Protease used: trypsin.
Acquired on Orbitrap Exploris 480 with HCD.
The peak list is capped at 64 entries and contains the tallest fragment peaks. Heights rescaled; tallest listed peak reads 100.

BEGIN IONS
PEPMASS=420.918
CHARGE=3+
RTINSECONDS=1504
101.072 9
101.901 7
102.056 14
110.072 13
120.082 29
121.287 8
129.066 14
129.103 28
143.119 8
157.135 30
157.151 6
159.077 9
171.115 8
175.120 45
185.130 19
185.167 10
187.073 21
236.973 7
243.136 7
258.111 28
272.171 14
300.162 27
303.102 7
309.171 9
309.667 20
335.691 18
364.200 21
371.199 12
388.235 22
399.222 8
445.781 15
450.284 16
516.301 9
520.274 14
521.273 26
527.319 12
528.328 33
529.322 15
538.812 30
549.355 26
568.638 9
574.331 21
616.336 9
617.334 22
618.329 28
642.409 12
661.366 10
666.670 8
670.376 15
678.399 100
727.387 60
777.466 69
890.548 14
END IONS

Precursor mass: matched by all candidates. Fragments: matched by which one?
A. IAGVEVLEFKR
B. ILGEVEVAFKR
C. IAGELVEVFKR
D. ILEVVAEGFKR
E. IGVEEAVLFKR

C, peptide IAGELVEVFKR. Matched b and y ions: 5 for A, 3 for B, 11 for C, 3 for D and 5 for E.

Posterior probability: 99%
Identified fragments: int AG-CO = 101.072, immonium E = 102.056, immonium F = 120.082, int AG = 129.066, a2 = 157.135, int GE-CO = 159.077, y1 = 175.120, b2 = 185.130, int GE = 187.073, int EL = 243.136, int AGE = 258.111, b4 = 371.199, y7^2+ = 445.781, y3 = 450.284, y9^2+ = 538.812, y4 = 549.355, y10^2+ = 574.331, y5-NH3 = 661.366, y5 = 678.399, y6 = 777.466, y7 = 890.548